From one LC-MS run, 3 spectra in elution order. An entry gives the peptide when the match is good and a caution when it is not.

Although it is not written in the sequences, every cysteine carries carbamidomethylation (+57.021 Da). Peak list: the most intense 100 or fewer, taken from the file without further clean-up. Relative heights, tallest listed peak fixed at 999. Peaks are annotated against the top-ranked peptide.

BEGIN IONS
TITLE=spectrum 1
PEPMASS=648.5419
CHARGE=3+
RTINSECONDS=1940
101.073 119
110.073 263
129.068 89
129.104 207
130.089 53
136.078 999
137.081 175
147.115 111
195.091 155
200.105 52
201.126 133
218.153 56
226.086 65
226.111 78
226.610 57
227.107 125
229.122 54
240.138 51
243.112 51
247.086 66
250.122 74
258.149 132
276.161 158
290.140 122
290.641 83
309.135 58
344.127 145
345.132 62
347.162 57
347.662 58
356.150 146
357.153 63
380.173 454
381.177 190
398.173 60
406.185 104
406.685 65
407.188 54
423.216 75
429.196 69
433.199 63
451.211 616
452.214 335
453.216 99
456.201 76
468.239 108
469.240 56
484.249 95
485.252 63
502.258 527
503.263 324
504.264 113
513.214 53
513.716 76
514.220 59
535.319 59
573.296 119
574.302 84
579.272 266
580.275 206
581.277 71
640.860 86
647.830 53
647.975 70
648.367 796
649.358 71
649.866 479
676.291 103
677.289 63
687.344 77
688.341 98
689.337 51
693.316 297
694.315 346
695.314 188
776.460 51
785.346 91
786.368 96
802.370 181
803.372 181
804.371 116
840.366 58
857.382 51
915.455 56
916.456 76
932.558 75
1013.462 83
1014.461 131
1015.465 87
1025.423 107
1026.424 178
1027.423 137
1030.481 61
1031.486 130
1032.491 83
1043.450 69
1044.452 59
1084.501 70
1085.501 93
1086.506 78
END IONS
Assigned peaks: -
Sequence: unknown

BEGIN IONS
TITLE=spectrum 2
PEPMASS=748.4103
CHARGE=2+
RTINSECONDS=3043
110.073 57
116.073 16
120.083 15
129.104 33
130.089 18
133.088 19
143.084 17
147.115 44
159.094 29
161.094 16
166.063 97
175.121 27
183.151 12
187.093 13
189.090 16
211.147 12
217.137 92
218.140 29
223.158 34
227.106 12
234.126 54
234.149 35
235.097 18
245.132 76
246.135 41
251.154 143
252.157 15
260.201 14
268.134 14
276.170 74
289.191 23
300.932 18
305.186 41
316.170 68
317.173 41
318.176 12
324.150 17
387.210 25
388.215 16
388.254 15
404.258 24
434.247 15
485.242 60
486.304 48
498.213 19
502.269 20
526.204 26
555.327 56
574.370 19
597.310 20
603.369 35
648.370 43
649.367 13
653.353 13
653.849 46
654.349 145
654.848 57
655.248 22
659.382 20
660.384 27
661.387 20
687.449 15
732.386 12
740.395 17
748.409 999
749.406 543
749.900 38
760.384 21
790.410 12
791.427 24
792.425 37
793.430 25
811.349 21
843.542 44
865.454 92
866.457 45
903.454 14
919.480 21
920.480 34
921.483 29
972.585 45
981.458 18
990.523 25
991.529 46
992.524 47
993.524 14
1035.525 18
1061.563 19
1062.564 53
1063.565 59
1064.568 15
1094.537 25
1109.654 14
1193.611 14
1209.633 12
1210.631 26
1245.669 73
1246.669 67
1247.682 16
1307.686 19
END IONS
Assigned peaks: precursor^2 (748.41); b2 (251.15); y10 (1245.67); y10 13C (1246.67); Imm-H (110.07); y4 (486.30); b8-H2O (992.52); y1 (147.12); a2 (223.16); y1-H2O (129.10); Imm-W (159.09); y8 (1035.53); y1-NH3 (130.09); y10 13C2 (1247.68); b2 13C (252.16); b8-H2O 13C (993.52); y2 (260.20)
Sequence: IHPLWEAYPELK
Reliability: strong, 85%
Precursor error: +12.7 ppm | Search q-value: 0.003
Likely co-fragmented peptide: SDWHEGVLGIVASK (2+), giving y2 (234.15); y3 (305.19); y4 (404.26); y7 (687.45); b7 (811.35); y9 (843.54); y10 (972.59); b9 (981.46); b10 (1094.54); y11 (1109.65); b11 (1193.61)

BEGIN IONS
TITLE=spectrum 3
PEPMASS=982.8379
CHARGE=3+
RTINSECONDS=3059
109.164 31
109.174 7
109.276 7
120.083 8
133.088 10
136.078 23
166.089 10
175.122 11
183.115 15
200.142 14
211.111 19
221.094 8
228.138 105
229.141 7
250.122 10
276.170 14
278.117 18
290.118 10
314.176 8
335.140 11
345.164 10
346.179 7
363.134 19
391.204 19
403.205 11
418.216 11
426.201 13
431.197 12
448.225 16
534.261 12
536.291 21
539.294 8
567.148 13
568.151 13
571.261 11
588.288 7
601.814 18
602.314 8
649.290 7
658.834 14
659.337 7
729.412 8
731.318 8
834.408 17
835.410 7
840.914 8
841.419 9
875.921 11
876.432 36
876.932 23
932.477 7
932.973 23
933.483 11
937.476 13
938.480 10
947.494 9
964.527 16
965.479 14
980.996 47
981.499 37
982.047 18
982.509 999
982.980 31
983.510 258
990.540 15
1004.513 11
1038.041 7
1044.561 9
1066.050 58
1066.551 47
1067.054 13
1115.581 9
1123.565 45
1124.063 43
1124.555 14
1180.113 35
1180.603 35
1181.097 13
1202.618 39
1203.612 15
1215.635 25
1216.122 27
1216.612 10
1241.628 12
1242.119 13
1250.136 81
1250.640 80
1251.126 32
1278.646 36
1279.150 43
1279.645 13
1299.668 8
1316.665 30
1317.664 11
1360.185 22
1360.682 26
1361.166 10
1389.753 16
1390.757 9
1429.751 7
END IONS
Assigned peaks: -
Sequence: unknown

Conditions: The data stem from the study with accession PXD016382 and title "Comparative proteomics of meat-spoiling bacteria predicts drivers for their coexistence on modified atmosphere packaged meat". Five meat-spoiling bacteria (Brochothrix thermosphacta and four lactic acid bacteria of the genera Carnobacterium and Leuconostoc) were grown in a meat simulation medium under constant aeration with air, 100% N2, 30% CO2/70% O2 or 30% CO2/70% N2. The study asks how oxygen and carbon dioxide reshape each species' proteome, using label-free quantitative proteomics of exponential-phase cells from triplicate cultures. Sample details: material: bacterial cells; medium: meat simulation medium; time: exponential growth phase. Digestion protease: trypsin. Instrument: Q Exactive HF-X; fragmentation: HCD.